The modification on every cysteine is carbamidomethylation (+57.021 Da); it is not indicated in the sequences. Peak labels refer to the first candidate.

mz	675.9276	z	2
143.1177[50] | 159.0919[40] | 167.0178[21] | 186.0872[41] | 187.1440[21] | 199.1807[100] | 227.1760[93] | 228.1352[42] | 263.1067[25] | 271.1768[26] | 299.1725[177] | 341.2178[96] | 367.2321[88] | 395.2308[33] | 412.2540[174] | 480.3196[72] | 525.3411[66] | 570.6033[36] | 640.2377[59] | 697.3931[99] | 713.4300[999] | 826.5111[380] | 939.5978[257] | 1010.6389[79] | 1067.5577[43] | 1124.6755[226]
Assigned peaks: 713.43 [y6] | 826.51 [y7 +L] | 939.60 [y8 +L] | 1010.64 [y9 +A] | 1124.68 [y10 +N] | 227.18 [b2 +LL] | 341.22 [b3 +N] | 412.25 [b4 +A] | 525.34 [b5 +L] | 395.23 [b4-NH3] | 199.18 [a2] | 186.09 [internal NA] | 228.14 [internal LN] | 299.17 [internal LNA]
Proposed peptide: LLNALLPILQSR 90%
Mods: none
Elemental formula: C62H111N17O16
Theoretical neutral mass: 1349.8395 Da
Matched intensity: 83%
Bond coverage: 5 of 11
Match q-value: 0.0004
Protein's organism: Arabidopsis thaliana
Observed mass: 1349.841 Da
Stretches of unproven order: P7-R12

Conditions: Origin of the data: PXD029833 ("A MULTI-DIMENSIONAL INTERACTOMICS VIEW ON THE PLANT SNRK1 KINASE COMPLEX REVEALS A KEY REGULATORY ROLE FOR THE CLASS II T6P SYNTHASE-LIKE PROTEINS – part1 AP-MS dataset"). This one is from Arabidopsis thaliana. Proteolytic enzyme: trypsin.